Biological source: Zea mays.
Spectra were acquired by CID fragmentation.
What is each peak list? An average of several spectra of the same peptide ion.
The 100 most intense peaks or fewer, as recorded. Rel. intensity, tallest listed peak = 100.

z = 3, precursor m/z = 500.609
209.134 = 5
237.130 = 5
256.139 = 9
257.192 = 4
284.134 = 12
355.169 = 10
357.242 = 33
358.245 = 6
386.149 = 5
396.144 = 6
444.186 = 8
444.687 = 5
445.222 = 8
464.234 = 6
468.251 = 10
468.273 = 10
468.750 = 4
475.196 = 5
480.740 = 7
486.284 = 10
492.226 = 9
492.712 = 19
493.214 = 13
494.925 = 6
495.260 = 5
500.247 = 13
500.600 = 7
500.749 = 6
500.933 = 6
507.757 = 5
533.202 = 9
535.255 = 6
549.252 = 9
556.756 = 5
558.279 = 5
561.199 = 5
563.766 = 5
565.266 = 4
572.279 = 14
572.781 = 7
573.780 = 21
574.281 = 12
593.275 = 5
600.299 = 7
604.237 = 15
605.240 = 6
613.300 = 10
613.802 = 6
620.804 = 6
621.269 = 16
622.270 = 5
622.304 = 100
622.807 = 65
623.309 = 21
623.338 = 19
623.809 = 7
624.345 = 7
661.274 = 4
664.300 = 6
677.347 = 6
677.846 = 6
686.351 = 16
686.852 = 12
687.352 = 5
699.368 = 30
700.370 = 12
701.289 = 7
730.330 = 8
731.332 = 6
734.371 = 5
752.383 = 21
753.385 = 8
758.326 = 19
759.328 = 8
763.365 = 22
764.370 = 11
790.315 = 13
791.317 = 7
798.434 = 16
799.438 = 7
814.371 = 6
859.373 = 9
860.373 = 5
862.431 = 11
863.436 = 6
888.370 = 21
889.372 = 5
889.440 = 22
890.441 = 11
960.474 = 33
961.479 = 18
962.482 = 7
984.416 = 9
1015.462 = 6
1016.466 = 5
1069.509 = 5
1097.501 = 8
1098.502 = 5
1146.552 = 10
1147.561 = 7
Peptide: KKPWAHEHEPLK, probability 99%
Modifications: none
Elemental formula: C70H106N20O17
Intensity explained: 63%
From protein: NADP-dependent malic enzyme, chloroplastic (MOD1, P16243)
Stretches of unproven order: none
Marked peaks: PW-CO internal (256.139) | b2 (257.192) | PW internal (284.134) | PWA internal (355.169) | y3 (357.242) | y3 M+1 (358.245) | EHE internal (396.144) | y7^2 (445.222) | y4-H2O (468.273) | AHEH internal (475.196) | y8^2 (480.740) | y4 (486.284) | PWAH internal (492.226) | p-NH3^3 (494.925) | p-NH3^3 M+1 (495.260) | p^3 (500.600) | p^3 M+1 (500.933) | b8^2 (507.757) | HEHE internal (533.202) | b9-NH3^2 (563.766) | y9-NH3^2 (565.266) | b9^2 (572.279) | b9^2 M+1 (572.781) | y9^2 (573.780) | y9^2 M+1 (574.281) | y10-H2O^2 (613.300) | y10-H2O^2 M+1 (613.802) | b10^2 (620.804) | PWAHE internal (621.269) | PWAHE internal M+1 (622.270) | y10^2 (622.304) | y10^2 M+1 (622.807) | y10^2 M+2 (623.309) | y5 (623.338) | y10^2 M+3 (623.809) | y5 M+1 (624.345) | b11^2 (677.347) | b11^2 M+1 (677.846) | y11^2 (686.351) | y11^2 M+1 (686.852) | y11^2 M+2 (687.352) | y6-H2O (734.371) | y6 (752.383) | y6 M+1 (753.385) | PWAHEH internal (758.326) | PWAHEH internal M+1 (759.328) | y7 (889.440) | y7 M+1 (890.441) | y8 (960.474) | y8 M+1 (961.479) | y8 M+2 (962.482) | y9 (1146.552) | y9 M+1 (1147.561)